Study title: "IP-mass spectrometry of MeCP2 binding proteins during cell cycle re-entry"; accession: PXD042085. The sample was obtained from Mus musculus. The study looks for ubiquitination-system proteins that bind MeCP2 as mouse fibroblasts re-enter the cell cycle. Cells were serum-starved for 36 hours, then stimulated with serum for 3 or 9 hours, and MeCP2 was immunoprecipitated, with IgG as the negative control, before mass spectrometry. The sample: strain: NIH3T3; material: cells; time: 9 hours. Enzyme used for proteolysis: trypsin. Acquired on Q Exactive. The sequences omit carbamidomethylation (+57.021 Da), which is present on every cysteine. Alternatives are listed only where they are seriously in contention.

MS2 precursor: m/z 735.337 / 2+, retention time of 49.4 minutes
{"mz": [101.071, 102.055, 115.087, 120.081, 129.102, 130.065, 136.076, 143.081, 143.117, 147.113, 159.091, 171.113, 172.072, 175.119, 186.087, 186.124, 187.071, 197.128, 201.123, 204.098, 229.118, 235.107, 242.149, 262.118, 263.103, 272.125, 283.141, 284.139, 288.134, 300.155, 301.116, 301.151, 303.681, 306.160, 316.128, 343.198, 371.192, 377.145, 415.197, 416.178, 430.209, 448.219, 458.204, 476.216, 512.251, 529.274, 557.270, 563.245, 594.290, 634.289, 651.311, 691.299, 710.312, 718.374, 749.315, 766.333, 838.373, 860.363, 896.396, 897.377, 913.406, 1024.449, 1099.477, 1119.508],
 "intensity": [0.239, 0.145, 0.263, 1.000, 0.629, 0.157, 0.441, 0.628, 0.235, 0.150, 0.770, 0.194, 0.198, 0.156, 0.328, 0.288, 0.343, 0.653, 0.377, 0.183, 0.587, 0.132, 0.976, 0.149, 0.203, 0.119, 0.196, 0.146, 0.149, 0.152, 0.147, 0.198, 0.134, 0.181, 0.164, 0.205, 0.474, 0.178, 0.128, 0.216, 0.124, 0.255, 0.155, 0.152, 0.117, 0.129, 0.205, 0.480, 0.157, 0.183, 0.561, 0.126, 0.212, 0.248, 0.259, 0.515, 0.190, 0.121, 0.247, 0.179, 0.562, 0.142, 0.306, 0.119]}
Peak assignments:
y2 +QG 204.10
y5 +KDF 594.29
y6 +G 651.31
y7 +D 766.33
y8 +F 913.41
y9 +W 1099.48
b2 +AA 143.08
b3 +V 242.15
b4 +E 371.19
b5 +W 557.27
b10 1119.51
y2-H2O 186.09
y2-NH3 187.07
y6-NH3 634.29
y7-NH3 749.32
y12-NH3++ 691.30
a2 115.09
a4 343.20
a5 529.27
internal-AV-CO 143.12
internal-AV 171.11
internal-GK 186.12
internal-VE-CO 201.12
internal-VE 229.12
internal-FD-CO 235.11
internal-FD 263.10
internal-EW-CO 288.13
internal-AVE 300.16
internal-DGK 301.15
internal-EW 316.13
internal-VEW 415.20
internal-DGKD 416.18
internal-FDGK 448.22
immonium Q 101.07
immonium E 102.06
immonium F 120.08
immonium W 159.09
Plausible peptides: {"AAVEWFDGKDFQG": "almost certain"}
Formula: C68H92N16O21; Backbone bonds with an ion: 9 of 12; Protein: RNA-binding protein EWS (Ewsr1, Q61545); Position in protein: 424-436; Peptide ends: one end was not made by the enzyme; Residues whose order the peaks leave open: K9-D10, Q12-G13